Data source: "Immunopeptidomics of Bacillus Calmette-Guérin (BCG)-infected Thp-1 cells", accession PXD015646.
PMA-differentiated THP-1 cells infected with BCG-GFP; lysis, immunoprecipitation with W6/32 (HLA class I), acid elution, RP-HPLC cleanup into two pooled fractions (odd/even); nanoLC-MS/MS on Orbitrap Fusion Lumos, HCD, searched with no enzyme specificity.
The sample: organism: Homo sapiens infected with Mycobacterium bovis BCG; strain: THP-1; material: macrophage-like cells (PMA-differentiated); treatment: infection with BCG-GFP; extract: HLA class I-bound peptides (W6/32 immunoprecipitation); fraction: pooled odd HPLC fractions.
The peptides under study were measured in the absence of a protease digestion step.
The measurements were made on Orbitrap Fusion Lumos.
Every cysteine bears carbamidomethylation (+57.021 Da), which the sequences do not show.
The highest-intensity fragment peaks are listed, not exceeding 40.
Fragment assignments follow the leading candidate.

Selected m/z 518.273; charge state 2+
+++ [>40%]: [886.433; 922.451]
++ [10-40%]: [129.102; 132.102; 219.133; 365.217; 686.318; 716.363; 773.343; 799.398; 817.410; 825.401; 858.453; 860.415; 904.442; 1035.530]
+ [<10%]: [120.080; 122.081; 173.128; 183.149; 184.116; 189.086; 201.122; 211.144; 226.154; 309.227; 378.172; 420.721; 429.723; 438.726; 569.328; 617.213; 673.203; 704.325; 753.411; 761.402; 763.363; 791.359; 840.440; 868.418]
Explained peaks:
132.102  y(1)
183.149  a(2)
189.086  internal TS
201.122  y(2)-H2O
211.144  b(2)
219.133  y(2)
226.154  internal PK
569.328  b(5)
704.325  internal PKTEM[Oxidation]T
716.363  b(6)
753.411  b(7)-CH4SO
761.402  y(7)-CH4SO
799.398  b(7)-H2O
817.410  b(7)
825.401  y(7)
840.440  b(8)-CH4SO
858.453  y(8)-CH4SO
886.433  b(8)-H2O
904.442  b(8)
922.451  y(8)
1035.530  p
What it could be:
- LPKTEM[Oxidation]TSL, 99%
Monoisotopic mass: 1034.5318 Da | Matched intensity: 70% | Cleavages seen: 6 of 8 | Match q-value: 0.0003 | Protein: Caspase-10 (CASP10, Q92851) | Position in protein: 142-150 | Residues whose order the peaks leave open: K3-E5